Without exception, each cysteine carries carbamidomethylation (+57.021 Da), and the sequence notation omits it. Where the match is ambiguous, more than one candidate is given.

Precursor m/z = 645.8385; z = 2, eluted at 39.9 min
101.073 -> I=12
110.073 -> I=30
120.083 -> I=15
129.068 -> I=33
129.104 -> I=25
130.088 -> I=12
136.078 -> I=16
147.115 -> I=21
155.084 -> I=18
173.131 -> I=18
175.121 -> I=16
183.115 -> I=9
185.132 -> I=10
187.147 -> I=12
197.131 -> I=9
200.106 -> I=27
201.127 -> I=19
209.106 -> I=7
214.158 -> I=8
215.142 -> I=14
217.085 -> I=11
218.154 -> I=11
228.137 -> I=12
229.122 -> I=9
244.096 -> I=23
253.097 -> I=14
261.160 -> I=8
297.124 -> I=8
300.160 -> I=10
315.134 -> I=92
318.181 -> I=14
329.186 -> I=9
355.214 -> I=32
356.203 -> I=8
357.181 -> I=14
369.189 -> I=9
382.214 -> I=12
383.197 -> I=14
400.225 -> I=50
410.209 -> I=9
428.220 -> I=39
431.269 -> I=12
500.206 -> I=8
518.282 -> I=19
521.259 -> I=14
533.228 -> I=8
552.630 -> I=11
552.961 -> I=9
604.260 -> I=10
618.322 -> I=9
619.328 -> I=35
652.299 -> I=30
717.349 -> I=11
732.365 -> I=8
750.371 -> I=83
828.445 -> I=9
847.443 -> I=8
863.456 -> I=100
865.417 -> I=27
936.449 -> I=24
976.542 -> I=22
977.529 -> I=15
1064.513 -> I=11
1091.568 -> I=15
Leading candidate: AGADIIMTYHAK
Probability correct: 99%
PTMs: none | Molecular formula: C57H91N15O17S | Matched intensity: 64% | Backbone bonds with an ion: 10 of 11 | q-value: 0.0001 | Protein match: Delta-aminolevulinic acid dehydratase (hemB, A0A291KIZ4) | Position in protein: 310-321 | Taxon: Brochothrix thermosphacta
Marked peaks: 101.073 a2, 110.073 imm(H), 129.068 b2, 129.104 y1-18, 130.088 y1-17, 136.078 imm(Y), 147.115 y1, 200.106 b3, 201.127 y2-17, 209.106 internal-HA, 218.154 y2, 229.122 internal-DI, 244.096 internal-GAD, 297.124 b4-18, 300.160 internal-ADI, 315.134 b4, 355.214 y3, 357.181 internal-GADI, 400.225 a5, 410.209 b5-18, 428.220 b5, 518.282 y4, 533.228 internal-MTYH, 619.328 y5, 732.365 y6-18, 750.371 y6, 863.456 y7, 976.542 y8, 1091.568 y9
Further peaks fit a co-eluting peptide: LNQANVMAMSGR/2 at m/z 646.32, with 175.121 y1, 228.137 b2, 521.259 y5, 652.299 y6, 865.417 y8, 936.449 y9, 1064.513 y10

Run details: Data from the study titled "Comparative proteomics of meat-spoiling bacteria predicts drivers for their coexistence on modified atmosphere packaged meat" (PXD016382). Protein cleavage by trypsin. Acquisition: HCD on Q Exactive HF-X.